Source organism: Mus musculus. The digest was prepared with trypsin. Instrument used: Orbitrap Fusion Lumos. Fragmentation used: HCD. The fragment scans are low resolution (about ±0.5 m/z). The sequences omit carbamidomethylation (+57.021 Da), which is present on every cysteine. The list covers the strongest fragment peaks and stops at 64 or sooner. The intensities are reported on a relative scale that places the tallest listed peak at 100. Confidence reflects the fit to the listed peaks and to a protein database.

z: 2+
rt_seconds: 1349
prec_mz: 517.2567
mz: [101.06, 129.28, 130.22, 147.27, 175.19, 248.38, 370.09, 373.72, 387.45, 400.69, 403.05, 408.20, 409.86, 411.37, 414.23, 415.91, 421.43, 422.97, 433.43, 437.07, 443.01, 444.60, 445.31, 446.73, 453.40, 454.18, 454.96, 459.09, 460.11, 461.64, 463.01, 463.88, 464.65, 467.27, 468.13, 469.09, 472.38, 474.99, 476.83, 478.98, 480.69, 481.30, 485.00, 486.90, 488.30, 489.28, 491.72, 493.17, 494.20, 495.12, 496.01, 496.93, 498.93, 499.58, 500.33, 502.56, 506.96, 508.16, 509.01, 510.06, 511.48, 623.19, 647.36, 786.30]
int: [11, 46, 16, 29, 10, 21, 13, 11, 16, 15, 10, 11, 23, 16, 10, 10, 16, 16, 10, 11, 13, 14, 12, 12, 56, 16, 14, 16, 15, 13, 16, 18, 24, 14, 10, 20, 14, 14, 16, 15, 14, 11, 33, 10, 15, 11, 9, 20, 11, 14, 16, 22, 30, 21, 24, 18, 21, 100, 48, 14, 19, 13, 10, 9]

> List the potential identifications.
1) GASGNHVYTK (prob. 0.99)

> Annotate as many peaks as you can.
129.28 = b2; 147.27 = y1; 248.38 = y2; 387.45 = b5; 411.37 = y3; 453.40 = y8++; 508.16 = precursor-H2O++; 647.36 = y5

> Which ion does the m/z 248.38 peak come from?
You are looking at y2 at m/z 248.38, which corresponds to the last 2 residues (TK), charge 1+.

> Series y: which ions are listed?
y1, y2, y3, y5 and y8.

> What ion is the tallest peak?
The m/z 508.16 peak is precursor-H2O++, meaning the whole peptide after loss of water.